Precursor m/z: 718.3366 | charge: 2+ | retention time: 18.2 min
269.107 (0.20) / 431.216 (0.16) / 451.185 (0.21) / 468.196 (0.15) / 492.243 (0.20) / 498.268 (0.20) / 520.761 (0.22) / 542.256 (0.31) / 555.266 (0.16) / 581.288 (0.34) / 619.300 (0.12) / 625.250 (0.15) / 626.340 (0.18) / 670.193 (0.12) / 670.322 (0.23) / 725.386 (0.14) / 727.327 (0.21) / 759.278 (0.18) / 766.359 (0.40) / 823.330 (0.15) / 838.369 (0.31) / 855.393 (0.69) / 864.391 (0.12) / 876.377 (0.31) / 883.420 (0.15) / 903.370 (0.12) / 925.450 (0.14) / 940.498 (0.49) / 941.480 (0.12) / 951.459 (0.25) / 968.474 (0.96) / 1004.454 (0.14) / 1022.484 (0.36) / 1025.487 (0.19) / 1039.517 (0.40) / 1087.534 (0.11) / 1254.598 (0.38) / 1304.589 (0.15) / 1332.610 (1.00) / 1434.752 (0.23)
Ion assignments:
269.107  y2
581.288  y5
766.359  y7
1022.484  y9
542.256  b5
670.322  b6
727.327  b7
855.393  b8
968.474  b9
1039.517  b10
1254.598  b12
451.185  y4-NH3
1004.454  y9-H2O
838.369  b8-NH3
951.459  b9-NH3
Ranked matches:
1. VNAEQQGQIAQSY	very high
Modifications: none | Chemical formula: C60H94N18O23 | Calculated monoisotopic mass: 1434.6739 Da | Bond coverage: 9 of 12 | Protein match: DUF1000-domain-containing protein (PDIGIT_LOCUS14650, A0A9W4UR37) | Position in protein: 60-72 | Organism: Periconia digitata | Neutral mass: 1434.659 Da | Cleavage: one end was not made by the enzyme

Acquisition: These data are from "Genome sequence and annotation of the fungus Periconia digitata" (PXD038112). The sample was sourced from Periconia digitata. The sample: strain: Y3 (CNCM I-4278); material: mycelium. Peptides were produced with trypsin as the protease. These spectra were measured on timsTOF Pro.